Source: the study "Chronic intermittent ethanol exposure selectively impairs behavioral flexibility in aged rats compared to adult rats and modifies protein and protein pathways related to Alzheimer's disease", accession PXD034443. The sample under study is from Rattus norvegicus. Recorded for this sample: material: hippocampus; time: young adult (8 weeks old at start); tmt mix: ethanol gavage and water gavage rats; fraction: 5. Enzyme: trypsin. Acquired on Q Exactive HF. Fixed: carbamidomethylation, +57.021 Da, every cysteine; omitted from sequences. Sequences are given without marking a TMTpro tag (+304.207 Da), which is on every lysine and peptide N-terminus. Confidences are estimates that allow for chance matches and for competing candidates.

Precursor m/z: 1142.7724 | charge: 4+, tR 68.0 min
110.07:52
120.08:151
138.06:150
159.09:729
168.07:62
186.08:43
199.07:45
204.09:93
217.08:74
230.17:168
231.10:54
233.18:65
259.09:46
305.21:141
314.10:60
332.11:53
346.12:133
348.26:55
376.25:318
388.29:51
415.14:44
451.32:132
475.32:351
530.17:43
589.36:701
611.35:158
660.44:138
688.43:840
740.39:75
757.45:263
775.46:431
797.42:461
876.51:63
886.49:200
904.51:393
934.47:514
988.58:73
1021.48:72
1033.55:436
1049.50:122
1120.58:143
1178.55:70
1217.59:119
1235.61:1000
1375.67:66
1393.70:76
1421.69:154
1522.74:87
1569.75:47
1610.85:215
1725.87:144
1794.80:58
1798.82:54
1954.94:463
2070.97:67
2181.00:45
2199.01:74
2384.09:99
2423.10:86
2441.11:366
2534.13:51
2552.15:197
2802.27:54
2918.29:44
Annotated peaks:
451.32,y1+
611.35,y2+
740.39,y3+
797.42,y4+
934.47,y5+
1049.50,y6+
1178.55,y7+
1610.85,y8+
1725.87,y9+
1954.94,y12+
2199.01,y14+
2384.09,y16+
2441.11,y17+
376.25,b1+
475.32,b2+
589.36,b3+
688.43,b4+
775.46,b5+
904.51,b6+
1033.55,b7+
1120.58,b8+
1235.61,b9+
1421.69,b10+
1522.74,b11+
2181.00,y14-H2O+
2423.10,y17-H2O+
2552.15,y18-NH3+
757.45,b5-H2O+
886.49,b6-H2O+
1217.59,b9-H2O+
348.26,a1+
660.44,a4+
876.51,a6+
1393.70,a10+
199.07,SE-H2O internal
217.08,SE internal
231.10,TE internal
259.09,EE internal
314.10,ESD-H2O internal
332.11,ESD internal
346.12,SEE internal
110.07,H immonium
120.08,F immonium
159.09,W immonium
305.21,cleaved tag
Peptide candidates:
  AVNVSEESDWTENSFQGGQEDGGDDKEN[Deamidated]HGECK | 99%
Modified residues: deamidation on N28 | Monoisotopic mass: 4567.0775 Da | Explained intensity: 89% | Backbone bonds with an ion: 24 of 32 | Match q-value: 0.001 | Taxon: Rattus norvegicus